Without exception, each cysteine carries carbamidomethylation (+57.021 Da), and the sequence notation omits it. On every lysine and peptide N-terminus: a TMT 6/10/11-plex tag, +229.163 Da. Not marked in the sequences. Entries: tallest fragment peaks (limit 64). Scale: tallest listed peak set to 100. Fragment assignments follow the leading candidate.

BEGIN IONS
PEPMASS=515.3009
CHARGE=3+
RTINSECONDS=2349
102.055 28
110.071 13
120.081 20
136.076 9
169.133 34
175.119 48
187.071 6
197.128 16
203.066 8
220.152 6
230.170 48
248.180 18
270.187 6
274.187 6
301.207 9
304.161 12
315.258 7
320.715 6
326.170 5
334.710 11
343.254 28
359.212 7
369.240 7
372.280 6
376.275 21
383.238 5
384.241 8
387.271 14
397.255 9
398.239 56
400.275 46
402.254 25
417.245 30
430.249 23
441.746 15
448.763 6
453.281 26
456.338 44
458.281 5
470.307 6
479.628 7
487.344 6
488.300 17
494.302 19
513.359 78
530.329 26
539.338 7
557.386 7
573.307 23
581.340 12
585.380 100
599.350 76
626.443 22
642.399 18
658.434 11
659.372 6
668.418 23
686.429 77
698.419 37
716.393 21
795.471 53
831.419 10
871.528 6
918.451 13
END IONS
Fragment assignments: y1 +R at 175.119 | y2 +E at 304.161 | y3 +I at 417.245 | y4 +I at 530.329 | y5 +E at 659.372 | y6 +G at 716.393 | y7 +D at 831.419 | y8 +S at 918.451 | b1 +A at 301.207 | b2 +V at 400.275 | b3 +I at 513.359 | b4 +L at 626.443 | a2 at 372.280 | imm. E at 102.055 | tag ion at 230.170
Matches:
* AVILSDGEIIER (99%)
Modifications: only the fixed ones; Elemental formula: C65[13C]4H119N16[15N]O22; Calculated monoisotopic mass: 1542.8820 Da; Precursor mass error: -0.7 ppm; Share of listed intensity explained: 29%; Bonds covered: 11 of 11; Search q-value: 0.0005; Precursor neutral mass: 1542.881 Da

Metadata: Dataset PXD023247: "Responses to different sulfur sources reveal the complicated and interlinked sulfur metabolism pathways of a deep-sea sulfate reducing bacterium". Sample from Oceanidesulfovibrio marinus. Recorded for this sample: run type: fraction series; strain: CS1; material: cells. Digestion was done with trypsin. The instrument in this experiment was Q Exactive Plus; ions were fragmented by HCD.